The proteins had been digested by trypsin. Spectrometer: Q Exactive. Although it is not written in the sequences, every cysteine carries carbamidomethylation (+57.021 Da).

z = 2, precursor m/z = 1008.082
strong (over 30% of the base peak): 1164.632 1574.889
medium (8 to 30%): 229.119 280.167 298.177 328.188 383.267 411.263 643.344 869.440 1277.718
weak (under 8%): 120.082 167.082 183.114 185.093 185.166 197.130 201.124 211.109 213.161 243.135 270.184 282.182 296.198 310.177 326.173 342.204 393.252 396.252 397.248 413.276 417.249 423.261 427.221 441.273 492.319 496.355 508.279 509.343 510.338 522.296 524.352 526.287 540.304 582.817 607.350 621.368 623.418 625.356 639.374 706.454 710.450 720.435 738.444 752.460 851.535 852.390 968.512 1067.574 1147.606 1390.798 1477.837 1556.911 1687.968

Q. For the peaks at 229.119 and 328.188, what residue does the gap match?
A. With a residue mass of 99.068, valine (V) matches the gap of 99.069.

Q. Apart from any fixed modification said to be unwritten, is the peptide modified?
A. Modifications to report: none.

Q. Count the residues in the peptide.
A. Residue count: 18.

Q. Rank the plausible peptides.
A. EVVLPSLIPVVPEPELER (99%)

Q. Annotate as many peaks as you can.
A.
| m/z | ion |
|---|---|
| 1164.632 | y10 |
| 1574.889 | y14 |
| 328.188 | b3 |
| 229.119 | b2 |
| 869.440 | y7 |
| 298.177 | internal LPS |
| 1277.718 | y11 |
| 411.263 | internal LPSL |
| 643.344 | y5 |
| 280.167 | internal LPS-H2O |
| 310.177 | b3-H2O |
| 738.444 | b7 |
| 201.124 | a2 |
| 441.273 | b4 |
| 968.512 | y8 |
| 1477.837 | y13 |
| 720.435 | b7-H2O |
| 185.093 | internal PS |
| 413.276 | a4 |
| 851.535 | b8 |
| 625.356 | b6 |
| 1390.798 | y12 |
| 607.350 | b6-H2O |
| 423.261 | b4-H2O |
| 167.082 | internal PS-H2O |
| 296.198 | internal PVV |
| 1067.574 | y9 |
| 393.252 | internal PVVP |
| 211.109 | b2-H2O |
| 197.130 | internal PV |
| 522.296 | internal PVVPE |
| 417.249 | y3 |
| 710.450 | a7 |
| 1147.606 | y10-NH3 |
| 1687.968 | y15 |
| 243.135 | internal EL |
| 185.166 | internal VL-CO |
| 213.161 | internal VL |
| 397.248 | internal VLPS |
| 326.173 | internal VPE |
| 582.817 | y10^2 |